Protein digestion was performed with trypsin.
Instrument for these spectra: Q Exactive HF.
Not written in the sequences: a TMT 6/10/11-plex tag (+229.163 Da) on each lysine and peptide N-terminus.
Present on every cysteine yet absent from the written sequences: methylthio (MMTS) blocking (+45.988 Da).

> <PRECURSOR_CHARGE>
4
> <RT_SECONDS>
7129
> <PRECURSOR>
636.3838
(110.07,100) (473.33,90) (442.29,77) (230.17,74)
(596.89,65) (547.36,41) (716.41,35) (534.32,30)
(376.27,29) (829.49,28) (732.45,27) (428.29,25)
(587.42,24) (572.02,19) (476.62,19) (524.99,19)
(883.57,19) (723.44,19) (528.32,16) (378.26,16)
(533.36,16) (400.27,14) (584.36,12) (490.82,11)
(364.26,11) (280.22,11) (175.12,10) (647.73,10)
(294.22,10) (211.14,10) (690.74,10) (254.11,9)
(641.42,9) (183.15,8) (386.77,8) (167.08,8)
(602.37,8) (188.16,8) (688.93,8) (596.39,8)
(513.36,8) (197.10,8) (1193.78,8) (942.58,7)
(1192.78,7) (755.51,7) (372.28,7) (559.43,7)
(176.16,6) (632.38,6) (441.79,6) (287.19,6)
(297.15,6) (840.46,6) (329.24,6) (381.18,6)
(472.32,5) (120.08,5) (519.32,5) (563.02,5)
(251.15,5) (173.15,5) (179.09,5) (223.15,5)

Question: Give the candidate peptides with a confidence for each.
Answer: KPAQPLVPSSHLLNEPK
Assignment confidence: 99%

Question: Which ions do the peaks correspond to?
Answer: 110.07 is immonium H, 183.15 is internal PL-CO, 211.14 is internal PL, 223.15 is internal HL-CO, 230.17 is whole tag, 251.15 is internal HL, 294.22 is b_1 2+, 297.15 is internal PAQ, 376.27 is y_1, 378.26 is b_3 2+, 442.29 is b_4 2+, 473.33 is y_2, 490.82 is b_5 2+, 534.32 is b_11 3+, 547.36 is b_6 2+, 559.43 is a_1, 572.02 is b_12 3+, 584.36 is y_3-H2O, 587.42 is b_1, 596.89 is b_7 2+, 602.37 is y_3, 647.73 is b_14 3+, 688.93 is b_9 2+, 690.74 is b_15 3+, 716.41 is y_4, 723.44 is b_10-H2O 2+, 732.45 is b_10 2+, 755.51 is b_3, 829.49 is y_5, 883.57 is b_4, 942.58 is y_6, 1192.78 is b_7, 1193.78 is b_7 13C

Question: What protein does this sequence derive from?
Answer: Coiled-coil and C2 domain-containing protein 1B (Cc2d1b, Q5FVK6, Rattus norvegicus), residues 497 to 513.

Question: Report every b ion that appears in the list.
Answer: b1, b3, b4, b5, b6, b7, b9, b10, b11, b12, b14 and b15.

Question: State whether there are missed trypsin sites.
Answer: Missed sites: 0.